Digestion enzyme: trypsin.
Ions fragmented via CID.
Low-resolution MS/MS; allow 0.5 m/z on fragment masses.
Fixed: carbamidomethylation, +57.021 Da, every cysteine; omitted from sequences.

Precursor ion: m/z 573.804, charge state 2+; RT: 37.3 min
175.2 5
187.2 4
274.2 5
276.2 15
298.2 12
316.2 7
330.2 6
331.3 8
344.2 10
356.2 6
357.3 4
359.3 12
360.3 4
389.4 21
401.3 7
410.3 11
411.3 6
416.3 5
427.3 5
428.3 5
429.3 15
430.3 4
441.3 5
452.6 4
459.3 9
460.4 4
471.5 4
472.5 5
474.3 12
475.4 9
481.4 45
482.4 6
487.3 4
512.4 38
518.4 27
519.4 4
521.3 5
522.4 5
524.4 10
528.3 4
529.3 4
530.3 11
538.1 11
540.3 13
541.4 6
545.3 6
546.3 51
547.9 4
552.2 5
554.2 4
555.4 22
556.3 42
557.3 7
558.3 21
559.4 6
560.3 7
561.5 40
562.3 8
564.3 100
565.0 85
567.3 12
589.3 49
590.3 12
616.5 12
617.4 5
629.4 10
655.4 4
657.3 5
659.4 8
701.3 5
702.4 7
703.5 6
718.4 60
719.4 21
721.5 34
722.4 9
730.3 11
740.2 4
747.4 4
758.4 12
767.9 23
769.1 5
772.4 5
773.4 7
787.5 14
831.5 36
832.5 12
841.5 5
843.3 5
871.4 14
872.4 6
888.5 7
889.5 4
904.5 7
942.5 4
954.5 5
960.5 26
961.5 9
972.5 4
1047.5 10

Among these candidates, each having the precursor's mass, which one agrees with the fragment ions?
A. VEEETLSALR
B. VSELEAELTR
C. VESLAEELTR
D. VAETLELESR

Answer: B
Matched b and y ion counts: 10 for A, 20 for B, 17 for C and 5 for D.

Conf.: 0.99
Identified fragments: {"175.2": "y1", "187.2": "b2", "276.2": "y2", "298.2": "b3-H2O", "316.2": "b3", "389.4": "y3", "401.3": "a4", "429.3": "b4", "430.3": "b4 13C", "518.4": "y4", "519.4": "y4 13C", "524.4": "y9^2", "530.3": "a5", "540.3": "b5-H2O", "541.4": "b5-H2O 13C", "558.3": "b5", "559.4": "b5 13C", "565.0": "p-H2O^2", "589.3": "y5", "590.3": "y5 13C", "629.4": "b6", "701.3": "y6-NH3", "718.4": "y6", "719.4": "y6 13C", "758.4": "b7", "831.5": "y7", "832.5": "y7 13C", "871.4": "b8", "872.4": "b8 13C", "942.5": "y8-H2O", "954.5": "b9-H2O", "960.5": "y8", "961.5": "y8 13C", "972.5": "b9", "1047.5": "y9"}